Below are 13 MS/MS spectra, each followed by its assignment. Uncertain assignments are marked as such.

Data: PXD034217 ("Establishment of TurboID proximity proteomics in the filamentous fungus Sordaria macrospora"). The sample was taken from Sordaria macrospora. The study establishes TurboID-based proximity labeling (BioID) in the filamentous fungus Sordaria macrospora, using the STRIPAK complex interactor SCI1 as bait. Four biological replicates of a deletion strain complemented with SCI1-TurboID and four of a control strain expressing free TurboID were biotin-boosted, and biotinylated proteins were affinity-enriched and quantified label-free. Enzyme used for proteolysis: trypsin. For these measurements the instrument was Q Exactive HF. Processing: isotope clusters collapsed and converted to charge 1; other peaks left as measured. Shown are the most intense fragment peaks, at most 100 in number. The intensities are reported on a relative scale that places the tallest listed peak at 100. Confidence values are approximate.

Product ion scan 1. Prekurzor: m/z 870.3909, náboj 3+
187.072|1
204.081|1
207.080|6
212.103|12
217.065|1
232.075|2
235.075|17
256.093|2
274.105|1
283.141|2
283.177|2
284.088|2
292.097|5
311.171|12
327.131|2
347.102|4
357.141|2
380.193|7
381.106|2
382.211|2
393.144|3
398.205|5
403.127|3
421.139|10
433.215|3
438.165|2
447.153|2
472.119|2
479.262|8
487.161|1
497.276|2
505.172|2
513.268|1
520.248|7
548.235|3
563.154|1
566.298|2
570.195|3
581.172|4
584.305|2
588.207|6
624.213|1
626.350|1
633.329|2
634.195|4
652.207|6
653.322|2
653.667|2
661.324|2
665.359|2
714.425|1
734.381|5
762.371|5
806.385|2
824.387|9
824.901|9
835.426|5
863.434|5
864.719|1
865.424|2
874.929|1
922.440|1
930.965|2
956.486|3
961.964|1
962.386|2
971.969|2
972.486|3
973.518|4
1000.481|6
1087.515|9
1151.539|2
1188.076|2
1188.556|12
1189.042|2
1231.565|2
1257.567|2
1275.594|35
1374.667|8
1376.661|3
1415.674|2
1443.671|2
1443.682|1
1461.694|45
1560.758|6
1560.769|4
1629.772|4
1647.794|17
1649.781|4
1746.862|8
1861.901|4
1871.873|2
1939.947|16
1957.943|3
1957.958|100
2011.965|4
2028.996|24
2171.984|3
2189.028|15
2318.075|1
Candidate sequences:
#1 M[Oxidation]SGEC[Carbamidomethyl]APNVSVSVSTS[Formyl]HTTISGGGSR (0.55)
#2 M[Oxidation]SGEC[Carbamidomethyl]APNVSVSVSTSHT[Formyl]TISGGGSR (0.15)
#3 M[Oxidation]SGEC[Carbamidomethyl]APNVSVSVSTSHTT[Formyl]ISGGGSR (0.15)
Positional isomers that this scan does not fully resolve.
Protein's organism: Homo sapiens
Interpreted peaks (best match):
y20: 1957.958
y15: 1461.694
y13: 1275.594
y21: 2028.996
y17: 1647.794
b2: 235.075
y20-H2O: 1939.947
y22: 2189.028
PN internal: 212.103
y12: 1188.556
PNV internal: 311.171
b4: 421.139
y11: 1087.515
y18: 1746.862
y14: 1374.667
y6: 520.248
b6: 652.207
y16: 1560.758
a2: 207.080
b6-CH4SO: 588.207
y9: 835.426
b3: 292.097
PNVS internal: 398.205
y8: 734.381
GEC[Carbamidomethyl] internal: 347.102
b6-H2O: 634.195
y21-NH3: 2011.965
y17-H2O: 1629.772
b5: 581.172
a4: 393.144
b4-H2O: 403.127
y5: 433.215
y22-NH3: 2171.984
y10: 972.486
SGE-H2O internal: 256.093
y25(2+): 1231.565
y19(2+): 930.965
b4-CH4SO: 357.141
C[Carbamidomethyl]A internal: 232.075
PNVSVS internal: 584.305
APNV internal: 382.211
y18-NH3(2+): 865.424
y7: 633.329
APN internal: 283.141
y15-H2O: 1443.682
GE internal: 187.072
y19-NH3(2+): 922.440
a6: 624.213
y23: 2318.075
SGE internal: 274.105
C[Carbamidomethyl]A-CO internal: 204.081
b2-H2O: 217.065
precursor-NH3(3+): 864.719
b5-H2O: 563.154

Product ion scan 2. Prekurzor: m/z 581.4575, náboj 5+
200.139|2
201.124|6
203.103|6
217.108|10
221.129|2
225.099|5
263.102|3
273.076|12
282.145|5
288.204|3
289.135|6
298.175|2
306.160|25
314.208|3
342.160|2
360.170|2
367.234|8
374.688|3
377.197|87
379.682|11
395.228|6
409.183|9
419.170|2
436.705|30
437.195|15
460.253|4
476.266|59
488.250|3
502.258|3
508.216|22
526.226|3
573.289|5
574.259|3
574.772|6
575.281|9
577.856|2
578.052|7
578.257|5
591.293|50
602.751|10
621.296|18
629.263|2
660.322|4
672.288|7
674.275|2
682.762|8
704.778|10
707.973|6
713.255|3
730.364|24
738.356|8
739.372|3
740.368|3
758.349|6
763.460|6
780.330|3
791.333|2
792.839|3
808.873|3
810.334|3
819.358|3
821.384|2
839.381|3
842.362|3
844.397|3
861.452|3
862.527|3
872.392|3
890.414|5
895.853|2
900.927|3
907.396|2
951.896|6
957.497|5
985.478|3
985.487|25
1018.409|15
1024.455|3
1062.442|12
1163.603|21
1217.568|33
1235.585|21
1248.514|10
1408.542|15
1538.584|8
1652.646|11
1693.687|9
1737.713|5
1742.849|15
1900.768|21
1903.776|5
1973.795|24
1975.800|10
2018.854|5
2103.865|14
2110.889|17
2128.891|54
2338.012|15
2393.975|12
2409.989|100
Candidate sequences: unknown

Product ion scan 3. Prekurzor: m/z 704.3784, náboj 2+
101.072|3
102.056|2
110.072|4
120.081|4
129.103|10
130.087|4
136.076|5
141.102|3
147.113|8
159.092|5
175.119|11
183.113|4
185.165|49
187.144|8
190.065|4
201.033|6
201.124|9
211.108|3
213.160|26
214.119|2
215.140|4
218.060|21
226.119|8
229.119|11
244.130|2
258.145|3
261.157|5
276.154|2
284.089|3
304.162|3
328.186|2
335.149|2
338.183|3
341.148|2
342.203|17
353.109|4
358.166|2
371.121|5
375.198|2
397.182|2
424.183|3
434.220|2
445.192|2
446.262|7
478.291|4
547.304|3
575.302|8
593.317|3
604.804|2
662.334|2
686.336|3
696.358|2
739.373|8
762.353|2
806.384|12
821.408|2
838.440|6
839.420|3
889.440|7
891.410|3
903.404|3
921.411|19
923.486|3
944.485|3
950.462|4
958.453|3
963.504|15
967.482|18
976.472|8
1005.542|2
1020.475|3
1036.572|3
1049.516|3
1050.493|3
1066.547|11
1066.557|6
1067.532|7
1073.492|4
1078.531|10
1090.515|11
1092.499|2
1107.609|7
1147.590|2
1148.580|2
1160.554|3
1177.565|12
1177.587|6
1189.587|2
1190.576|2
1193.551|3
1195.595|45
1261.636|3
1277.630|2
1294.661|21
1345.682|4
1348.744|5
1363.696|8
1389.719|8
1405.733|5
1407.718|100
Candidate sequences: unassigned

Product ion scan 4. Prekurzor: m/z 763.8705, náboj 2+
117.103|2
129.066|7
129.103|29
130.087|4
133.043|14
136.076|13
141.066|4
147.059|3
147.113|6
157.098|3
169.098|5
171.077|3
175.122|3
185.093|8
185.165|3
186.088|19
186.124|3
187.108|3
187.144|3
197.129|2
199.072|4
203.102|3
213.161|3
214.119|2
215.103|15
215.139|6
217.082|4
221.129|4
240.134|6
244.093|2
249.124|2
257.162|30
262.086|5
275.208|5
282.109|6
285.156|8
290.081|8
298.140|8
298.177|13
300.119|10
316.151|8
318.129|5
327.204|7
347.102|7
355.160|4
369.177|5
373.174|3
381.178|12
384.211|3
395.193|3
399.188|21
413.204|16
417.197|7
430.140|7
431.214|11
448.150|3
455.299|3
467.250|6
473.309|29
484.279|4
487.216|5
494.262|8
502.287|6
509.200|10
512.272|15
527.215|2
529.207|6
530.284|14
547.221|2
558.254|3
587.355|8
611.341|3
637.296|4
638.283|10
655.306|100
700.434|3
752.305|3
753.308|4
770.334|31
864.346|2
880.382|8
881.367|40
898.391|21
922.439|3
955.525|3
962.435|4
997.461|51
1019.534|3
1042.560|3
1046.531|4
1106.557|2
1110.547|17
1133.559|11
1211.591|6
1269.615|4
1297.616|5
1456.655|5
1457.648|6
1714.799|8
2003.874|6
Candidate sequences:
#1 VDTTLVQDPADNE[Dehydrated]K (0.65)
#2 VDTTLVQDPAD[Dehydrated]NEK (0.25)
Positional isomers that this scan does not fully resolve.
Protein's organism: Sordaria macrospora
Interpreted peaks (best match):
y6: 655.306
y9: 997.461
y8-NH3: 881.367
y7: 770.334
y1-H2O: 129.103
b4-H2O: 399.188
y8: 898.391
y10: 1110.547
b5-H2O: 512.272
b2: 215.103
b5: 530.284
DTTL internal: 431.214
DTT-H2O internal: 300.119
y6-NH3: 638.283
PADNE[Dehydrated] internal: 509.200
y8-H2O: 880.382
TT-H2O internal: 185.093
b3: 316.151
b3-H2O: 298.140
b4: 417.197
a5: 502.287
TL internal: 215.139
y11: 1211.591
y1: 147.113
y2-H2O: 240.134
DTT internal: 318.129
y4: 487.216
PA internal: 169.098
y1-NH3: 130.087
y7-NH3: 753.308
y3-NH3: 355.160
DT-H2O internal: 199.072
y6-H2O: 637.296
DT internal: 217.082
y5: 558.254
LV internal: 213.161
b6-H2O: 611.341
LV-CO internal: 185.165
a2: 187.108
TL-CO internal: 187.144
TT internal: 203.102
TL-H2O internal: 197.129
QD internal: 244.093

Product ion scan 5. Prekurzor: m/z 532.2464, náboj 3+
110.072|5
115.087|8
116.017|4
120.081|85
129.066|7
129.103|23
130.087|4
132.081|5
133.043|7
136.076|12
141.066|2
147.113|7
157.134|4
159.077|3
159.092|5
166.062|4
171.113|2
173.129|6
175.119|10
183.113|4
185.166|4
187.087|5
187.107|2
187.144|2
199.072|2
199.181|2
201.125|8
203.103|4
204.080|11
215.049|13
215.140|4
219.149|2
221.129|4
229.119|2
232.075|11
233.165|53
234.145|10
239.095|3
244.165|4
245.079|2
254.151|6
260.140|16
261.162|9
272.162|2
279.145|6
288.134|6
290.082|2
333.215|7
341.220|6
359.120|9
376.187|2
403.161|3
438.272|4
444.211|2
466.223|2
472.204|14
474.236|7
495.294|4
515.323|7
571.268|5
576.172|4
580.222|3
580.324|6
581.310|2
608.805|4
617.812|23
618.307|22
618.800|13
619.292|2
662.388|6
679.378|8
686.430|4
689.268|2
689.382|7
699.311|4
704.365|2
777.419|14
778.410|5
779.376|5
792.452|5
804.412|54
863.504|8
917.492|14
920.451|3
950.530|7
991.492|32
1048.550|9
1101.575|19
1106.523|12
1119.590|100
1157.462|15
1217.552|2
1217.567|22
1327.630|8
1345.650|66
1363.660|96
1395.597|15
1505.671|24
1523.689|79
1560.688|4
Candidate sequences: not identified

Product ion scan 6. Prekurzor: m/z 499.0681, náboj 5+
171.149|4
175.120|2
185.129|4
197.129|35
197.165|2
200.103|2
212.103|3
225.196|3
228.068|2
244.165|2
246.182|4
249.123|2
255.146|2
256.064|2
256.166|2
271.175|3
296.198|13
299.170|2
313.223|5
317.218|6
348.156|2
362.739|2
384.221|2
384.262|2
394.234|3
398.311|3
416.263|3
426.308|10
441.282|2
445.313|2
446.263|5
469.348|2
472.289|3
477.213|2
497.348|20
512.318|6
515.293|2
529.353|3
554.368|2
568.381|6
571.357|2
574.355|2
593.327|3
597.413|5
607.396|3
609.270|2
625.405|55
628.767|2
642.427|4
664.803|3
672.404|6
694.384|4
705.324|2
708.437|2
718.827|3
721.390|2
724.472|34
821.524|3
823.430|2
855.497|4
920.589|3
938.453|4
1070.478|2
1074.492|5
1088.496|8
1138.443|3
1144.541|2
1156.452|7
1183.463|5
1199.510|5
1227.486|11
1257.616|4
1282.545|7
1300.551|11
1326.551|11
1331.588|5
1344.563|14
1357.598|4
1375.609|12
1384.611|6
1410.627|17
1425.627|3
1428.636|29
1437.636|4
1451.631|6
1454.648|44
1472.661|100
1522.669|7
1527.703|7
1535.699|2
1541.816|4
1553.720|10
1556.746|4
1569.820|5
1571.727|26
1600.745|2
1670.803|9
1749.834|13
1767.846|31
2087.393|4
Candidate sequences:
#1 KLAIAAGVPVVPGTEGAVETFEAVK and a calcium ion in place of two protons (+37.947 Da), position not fixed by the fragments (0.90)
Protein's organism: Sordaria macrospora
Interpreted peaks:
y14: 1472.661
b7: 625.405
y14-H2O: 1454.648
VP internal: 197.129
b8: 724.472
y17: 1767.846
y15: 1571.727
b5: 497.348
b3-NH3: 296.198
y17-H2O: 1749.834
y13: 1375.609
b4: 426.308
y15-H2O: 1553.720
y16: 1670.803
y3: 317.218
b6: 568.381
a7: 597.413
b17: 1569.820
y4: 446.263
b3: 313.223
y13-H2O: 1357.598
y2: 246.182
LA internal: 185.129
y6: 694.384
b10: 920.589
y5: 593.327
b7-H2O: 607.396
b9: 821.524
a4: 398.311
FEA internal: 348.156
a5: 469.348
AIA internal: 256.166
b15(2+): 721.390
b8(2+): 362.739
AAG internal: 200.103
TF internal: 249.123
AAGV internal: 299.170
y11(2+): 609.270

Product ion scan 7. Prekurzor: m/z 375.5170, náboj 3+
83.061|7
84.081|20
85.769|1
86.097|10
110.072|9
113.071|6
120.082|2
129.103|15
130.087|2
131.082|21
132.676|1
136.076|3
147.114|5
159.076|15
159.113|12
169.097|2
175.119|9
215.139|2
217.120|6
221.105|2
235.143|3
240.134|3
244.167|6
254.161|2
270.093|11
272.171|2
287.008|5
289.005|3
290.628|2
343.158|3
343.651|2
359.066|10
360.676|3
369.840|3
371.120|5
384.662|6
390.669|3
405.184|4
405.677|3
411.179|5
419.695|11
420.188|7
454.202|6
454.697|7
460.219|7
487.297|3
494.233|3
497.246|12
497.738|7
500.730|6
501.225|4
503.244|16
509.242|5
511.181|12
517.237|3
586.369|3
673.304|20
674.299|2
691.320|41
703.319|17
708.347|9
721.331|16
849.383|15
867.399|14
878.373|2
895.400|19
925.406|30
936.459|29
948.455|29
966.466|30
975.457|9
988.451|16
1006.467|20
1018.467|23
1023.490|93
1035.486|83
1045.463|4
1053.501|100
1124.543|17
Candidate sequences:
#1 ASVENVSRPK plus a calcium ion in place of two protons (+37.947 Da), site not determined (0.90)
Protein's organism: Sordaria macrospora
Interpreted peaks:
y9: 1053.501
y9-H2O: 1035.486
y8: 966.466
y8-H2O: 948.455
a2: 131.082
immonium K-NH3: 84.081
precursor: 1124.543
y7-H2O: 849.383
y1-H2O: 129.103
b2: 159.076
y7: 867.399
y2: 244.167
y1: 147.114
y5: 586.369
precursor-NH3(3+): 369.840
y4: 487.297
b3-H2O: 240.134
y4-H2O(2+): 235.143
y1-NH3: 130.087

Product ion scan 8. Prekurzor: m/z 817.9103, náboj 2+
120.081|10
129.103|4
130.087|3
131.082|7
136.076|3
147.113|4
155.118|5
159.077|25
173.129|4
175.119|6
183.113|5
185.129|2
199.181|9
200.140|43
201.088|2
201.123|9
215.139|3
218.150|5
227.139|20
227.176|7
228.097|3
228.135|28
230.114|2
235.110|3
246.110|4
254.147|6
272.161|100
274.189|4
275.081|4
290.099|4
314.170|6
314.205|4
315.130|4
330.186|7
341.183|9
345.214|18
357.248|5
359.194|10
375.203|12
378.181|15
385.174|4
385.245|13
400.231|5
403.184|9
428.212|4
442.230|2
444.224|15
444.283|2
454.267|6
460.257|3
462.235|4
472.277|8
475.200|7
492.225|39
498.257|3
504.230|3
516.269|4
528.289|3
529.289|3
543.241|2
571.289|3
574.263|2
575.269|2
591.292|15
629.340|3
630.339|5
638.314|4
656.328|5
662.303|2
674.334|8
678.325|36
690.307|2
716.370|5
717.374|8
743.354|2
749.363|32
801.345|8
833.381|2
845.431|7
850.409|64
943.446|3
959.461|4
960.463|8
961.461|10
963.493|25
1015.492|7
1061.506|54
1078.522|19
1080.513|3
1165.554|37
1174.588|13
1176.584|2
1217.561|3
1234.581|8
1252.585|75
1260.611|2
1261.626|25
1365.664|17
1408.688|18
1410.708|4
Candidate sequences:
#1 NIFSITS[Formyl]QSTGAQPR (0.30)
#2 NIFSIT[Formyl]SQSTGAQPR (0.05)
Positional isomers that this scan does not fully resolve.
Interpreted peaks (best match):
a2: 200.140
b2: 228.135
b4-H2O: 444.224
b3: 375.203
immonium F: 120.081
y1: 175.119
y3: 400.231
y7: 716.370
y9: 959.461
b4: 462.235
y6: 629.340
y5: 528.289
y12: 1260.611

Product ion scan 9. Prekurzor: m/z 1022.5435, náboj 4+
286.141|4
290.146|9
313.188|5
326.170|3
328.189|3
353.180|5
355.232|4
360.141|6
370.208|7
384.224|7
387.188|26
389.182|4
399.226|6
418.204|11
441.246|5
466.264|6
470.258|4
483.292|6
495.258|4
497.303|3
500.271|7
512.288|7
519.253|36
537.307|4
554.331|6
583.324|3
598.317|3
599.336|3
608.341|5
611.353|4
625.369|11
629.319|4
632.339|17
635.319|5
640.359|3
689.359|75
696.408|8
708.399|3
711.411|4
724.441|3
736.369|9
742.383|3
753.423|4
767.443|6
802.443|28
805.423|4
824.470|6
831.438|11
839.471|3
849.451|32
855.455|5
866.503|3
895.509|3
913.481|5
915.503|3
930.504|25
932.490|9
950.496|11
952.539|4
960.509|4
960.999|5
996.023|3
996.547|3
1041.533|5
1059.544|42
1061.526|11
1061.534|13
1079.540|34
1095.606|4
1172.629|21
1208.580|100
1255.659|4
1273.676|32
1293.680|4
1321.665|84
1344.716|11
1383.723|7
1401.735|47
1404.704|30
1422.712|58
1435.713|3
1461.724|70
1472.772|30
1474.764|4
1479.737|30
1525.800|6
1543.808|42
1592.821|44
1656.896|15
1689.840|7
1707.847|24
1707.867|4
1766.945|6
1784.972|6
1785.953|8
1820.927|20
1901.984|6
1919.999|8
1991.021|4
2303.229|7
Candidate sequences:
#1 [Formyl]-IQVEHTITEEITGIDIVAAQIQIAAGATLEQLGLTQDR (0.20)
#2 IQVEHT[Formyl]ITEEITGIDIVAAQIQIAAGATLEQLGLTQDR (0.15)
Positional isomers that this scan does not fully resolve.
Interpreted peaks (best match):
b10: 1208.580
b11: 1321.665
y6: 689.359
b13-H2O: 1461.724
b12: 1422.712
y13: 1401.735
b14: 1592.821
y9: 1059.544
y15: 1543.808
y4: 519.253
b9: 1079.540
b7: 849.451
y11: 1273.676
b12-H2O: 1404.704
b13: 1479.737
y14: 1472.772
y7: 802.443
TGID internal: 387.188
y8: 930.504
b15: 1707.847
y10: 1172.629
b16: 1820.927
y5: 632.339
y16: 1656.896
b8: 950.496
y12: 1344.716
b9-H2O: 1061.526
y3: 418.204
b7-H2O: 831.438
b8-H2O: 932.490
y2: 290.146
b6: 736.369
b17: 1919.999
b21: 2303.229
AAQI internal: 384.224
y13-H2O: 1383.723
b15-H2O: 1689.840
QIQ internal: 370.208
y15-H2O: 1525.800
b17-H2O: 1901.984
y17-H2O: 1766.945
TEE internal: 360.141
QIQI internal: 483.292
GIDI internal: 399.226
y9-H2O: 1041.533
y8-NH3: 913.481
b5: 635.319
AQI internal: 313.188
AQIQ internal: 441.246
GID internal: 286.141
b17(2+): 960.509
b18: 1991.021
y11-H2O: 1255.659
IQI internal: 355.232
b18(2+): 996.023
DIV internal: 328.189

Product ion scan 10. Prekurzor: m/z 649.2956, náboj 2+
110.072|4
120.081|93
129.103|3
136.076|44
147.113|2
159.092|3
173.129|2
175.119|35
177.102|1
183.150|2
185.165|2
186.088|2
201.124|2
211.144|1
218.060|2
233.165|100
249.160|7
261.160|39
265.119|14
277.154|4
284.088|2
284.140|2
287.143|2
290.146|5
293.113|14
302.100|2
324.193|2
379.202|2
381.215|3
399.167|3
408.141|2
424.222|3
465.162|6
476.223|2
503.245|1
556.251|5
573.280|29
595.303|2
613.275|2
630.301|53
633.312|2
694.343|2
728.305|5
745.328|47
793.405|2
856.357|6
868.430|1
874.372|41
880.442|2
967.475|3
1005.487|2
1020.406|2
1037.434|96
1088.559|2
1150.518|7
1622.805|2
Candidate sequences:
#1 FLYED[Carbamidomethyl]PWDR (0.75)
Interpreted peaks:
a2: 233.165
y7: 1037.434
immonium F: 120.081
y5: 745.328
immonium Y: 136.076
y6: 874.372
b2: 261.160
y1: 175.119
y4: 573.280
YE-CO internal: 265.119
YE internal: 293.113
LY-CO internal: 249.160
y8: 1150.518
y6-H2O: 856.357
YED[Carbamidomethyl] internal: 465.162
y4-NH3: 556.251
y2: 290.146
y5-NH3: 728.305
LY internal: 277.154
immonium W: 159.092
b3: 424.222
PWD internal: 399.167
y4(2+): 287.143
ED[Carbamidomethyl]-H2O internal: 284.088
ED[Carbamidomethyl] internal: 302.100
y3: 476.223
PW internal: 284.140
y7-NH3: 1020.406

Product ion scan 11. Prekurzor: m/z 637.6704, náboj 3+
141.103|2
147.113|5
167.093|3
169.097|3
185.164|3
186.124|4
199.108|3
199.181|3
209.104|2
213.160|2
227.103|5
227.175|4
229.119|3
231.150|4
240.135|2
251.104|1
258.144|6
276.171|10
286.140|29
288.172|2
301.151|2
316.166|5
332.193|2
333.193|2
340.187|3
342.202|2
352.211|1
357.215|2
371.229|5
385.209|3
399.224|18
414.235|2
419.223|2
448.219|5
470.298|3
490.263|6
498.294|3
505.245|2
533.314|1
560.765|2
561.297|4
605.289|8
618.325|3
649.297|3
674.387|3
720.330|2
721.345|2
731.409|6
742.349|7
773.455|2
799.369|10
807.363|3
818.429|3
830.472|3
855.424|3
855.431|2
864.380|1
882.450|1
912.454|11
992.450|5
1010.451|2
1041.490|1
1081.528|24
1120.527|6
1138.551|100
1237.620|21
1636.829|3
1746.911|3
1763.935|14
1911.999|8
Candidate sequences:
#1 FKGDIIVPELH[Carbamidomethyl]DASGQK (0.60)
#2 FKGDIIVPE[Carbamidomethyl]LHDASGQK (0.15)
Positional isomers that this scan does not fully resolve.
Interpreted peaks (best match):
y10: 1138.551
GDI internal: 286.140
y11: 1237.620
GDII internal: 399.224
y16: 1763.935
y8: 912.454
b2: 276.171
y7: 799.369
y6: 605.289
y5: 490.263
y2-NH3: 258.144
b4: 448.219
y1: 147.113
b3-NH3: 316.166
PE internal: 227.103
II internal: 227.175
KG internal: 186.124
PELH[Carbamidomethyl]D internal: 649.297
IV-CO internal: 185.164
b15: 1636.829
y15(2+): 818.429
PEL internal: 340.187
II-CO internal: 199.181
DI internal: 229.119
PE-CO internal: 199.108
b6: 674.387
b3: 333.193
IV internal: 213.160
PELH[Carbamidomethyl]DA internal: 720.330
y4: 419.223
KGD internal: 301.151
b7: 773.455
DII internal: 342.202
KGDI internal: 414.235
y3: 332.193
y9: 1041.490

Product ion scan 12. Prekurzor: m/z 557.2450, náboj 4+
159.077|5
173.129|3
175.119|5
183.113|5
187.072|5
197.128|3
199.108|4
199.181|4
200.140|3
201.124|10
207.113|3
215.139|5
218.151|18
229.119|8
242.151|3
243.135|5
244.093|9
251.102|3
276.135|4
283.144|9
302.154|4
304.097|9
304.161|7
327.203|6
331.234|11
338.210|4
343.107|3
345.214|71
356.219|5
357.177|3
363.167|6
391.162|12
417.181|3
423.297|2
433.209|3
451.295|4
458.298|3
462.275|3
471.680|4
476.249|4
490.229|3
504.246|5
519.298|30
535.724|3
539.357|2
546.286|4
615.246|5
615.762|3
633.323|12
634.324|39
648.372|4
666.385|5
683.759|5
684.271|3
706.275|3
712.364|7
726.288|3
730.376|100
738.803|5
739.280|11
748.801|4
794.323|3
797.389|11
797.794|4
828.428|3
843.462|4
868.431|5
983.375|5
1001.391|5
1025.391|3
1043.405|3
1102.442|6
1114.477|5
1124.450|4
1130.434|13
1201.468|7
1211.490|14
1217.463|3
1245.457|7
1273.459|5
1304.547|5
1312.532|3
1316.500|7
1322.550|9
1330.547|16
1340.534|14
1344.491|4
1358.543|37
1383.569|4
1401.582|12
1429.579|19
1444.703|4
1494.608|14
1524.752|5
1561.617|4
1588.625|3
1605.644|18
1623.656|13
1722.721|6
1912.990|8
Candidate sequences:
#1 IDAGFVEGDTVSEAYDGMIAK with a calcium ion in place of two protons (+37.947 Da) (unlocalised) (0.90)
Protein's organism: Sordaria macrospora
Interpreted peaks:
y6: 634.324
b13: 1358.543
y5: 519.298
b14: 1429.579
y2: 218.151
y15-H2O: 1605.644
a13: 1330.547
y14: 1494.608
b12-H2O: 1211.490
b13-H2O: 1340.534
y15: 1623.656
a14: 1401.582
DAGF internal: 391.162
y3: 331.234
y7: 797.389
a2: 201.124
DAG internal: 244.093
DGM internal: 304.097
b2: 229.119
y16: 1722.721
b5: 504.246
y14-H2O(2+): 738.803
y8: 868.431
b11-H2O: 1124.450
a5: 476.249
GMI internal: 302.154
AGF internal: 276.135
GFVE internal: 433.209
b4: 357.177
y4: 462.275
b10: 1043.405
y2-H2O: 200.140
y9-H2O(2+): 490.229
b10-H2O: 1025.391
DGMI internal: 417.181

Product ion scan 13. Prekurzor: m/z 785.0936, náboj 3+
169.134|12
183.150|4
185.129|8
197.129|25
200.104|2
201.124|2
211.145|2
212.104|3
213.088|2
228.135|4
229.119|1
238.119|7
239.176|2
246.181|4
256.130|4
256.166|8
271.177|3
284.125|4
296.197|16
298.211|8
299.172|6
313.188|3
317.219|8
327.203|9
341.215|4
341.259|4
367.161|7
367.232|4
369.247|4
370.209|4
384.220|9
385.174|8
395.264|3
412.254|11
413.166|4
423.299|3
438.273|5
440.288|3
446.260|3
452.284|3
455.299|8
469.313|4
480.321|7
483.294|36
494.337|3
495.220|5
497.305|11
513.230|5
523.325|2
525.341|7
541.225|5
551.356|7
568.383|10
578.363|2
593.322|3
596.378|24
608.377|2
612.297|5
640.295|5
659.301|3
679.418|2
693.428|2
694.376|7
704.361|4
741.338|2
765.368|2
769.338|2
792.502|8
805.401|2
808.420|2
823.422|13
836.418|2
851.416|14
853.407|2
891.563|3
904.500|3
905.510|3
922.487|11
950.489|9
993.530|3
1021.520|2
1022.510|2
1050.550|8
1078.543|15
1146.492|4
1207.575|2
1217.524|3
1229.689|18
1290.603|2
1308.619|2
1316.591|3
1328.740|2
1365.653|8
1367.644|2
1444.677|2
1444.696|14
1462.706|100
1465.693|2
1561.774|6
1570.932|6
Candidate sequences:
#1 LAIAAGVPVVPGT[Formyl]EGAVETFEAVK (0.25)
#2 LAIAAGVPVVPGTEGAVET[Formyl]FEAVK (0.10)
Positional isomers that this scan does not fully resolve.
Interpreted peaks (best match):
y14: 1462.706
b7: 596.378
VPV internal: 296.197
y14-H2O: 1444.696
y7: 823.422
y8: 922.487
b6: 497.305
a7: 568.383
AIAA internal: 327.203
y13: 1365.653
y10: 1050.550
b2: 185.129
AIA internal: 256.166
b9: 792.502
b3: 298.211
y3: 317.219
y6: 694.376
y15: 1561.774
AAGV internal: 299.172
PGT[Formyl]EGA internal: 541.225
b4: 369.247
PGT[Formyl]E internal: 413.166
y2: 246.181
AGV internal: 228.135
PGT[Formyl] internal: 284.125
a6: 469.313
y5: 593.322
VPVV internal: 395.264
IAAG internal: 313.188
y9: 993.530
y4: 446.260
b5: 440.288
b10: 891.563
y12-H2O: 1290.603
y7-H2O: 805.401
b7-H2O: 578.363
b8: 693.428
AAG internal: 200.104
y12: 1308.619